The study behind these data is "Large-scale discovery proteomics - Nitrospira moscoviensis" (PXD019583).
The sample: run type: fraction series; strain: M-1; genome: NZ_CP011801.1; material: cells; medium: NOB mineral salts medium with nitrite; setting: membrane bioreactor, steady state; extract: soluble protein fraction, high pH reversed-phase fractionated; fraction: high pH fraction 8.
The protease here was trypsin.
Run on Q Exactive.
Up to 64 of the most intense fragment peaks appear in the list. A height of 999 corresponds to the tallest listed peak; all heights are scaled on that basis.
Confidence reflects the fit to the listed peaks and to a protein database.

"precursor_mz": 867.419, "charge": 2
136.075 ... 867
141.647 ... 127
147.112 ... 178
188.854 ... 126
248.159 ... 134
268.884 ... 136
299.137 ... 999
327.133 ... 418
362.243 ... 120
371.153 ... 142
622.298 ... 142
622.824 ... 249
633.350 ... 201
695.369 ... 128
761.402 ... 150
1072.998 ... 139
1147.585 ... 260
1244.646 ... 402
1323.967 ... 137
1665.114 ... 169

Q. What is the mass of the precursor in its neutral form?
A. M = (m/z − 1.00728) × 2 = 1732.823 Da.

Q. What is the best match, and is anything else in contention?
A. YYYPGTDLQNASLTK
Probability correct: 0.99

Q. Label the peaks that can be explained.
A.
- Y immonium, 136.075
- y1, 147.112
- y2, 248.159
- a2, 299.137
- b2, 327.133
- internal PGTD, 371.153
- y12(2+), 622.824
- y6, 633.350
- y7, 761.402
- y11, 1147.585
- y12, 1244.646

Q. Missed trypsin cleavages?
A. Count: 0.

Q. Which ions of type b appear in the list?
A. b2.

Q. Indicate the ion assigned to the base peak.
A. The annotation at m/z 299.137 is a2, which stands for the first 2 residues (YY), charge 1+, minus CO.

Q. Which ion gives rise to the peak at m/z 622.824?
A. At m/z 622.824: y12(2+), corresponding to the last 12 residues (PGTDLQNASLTK), charge 2+.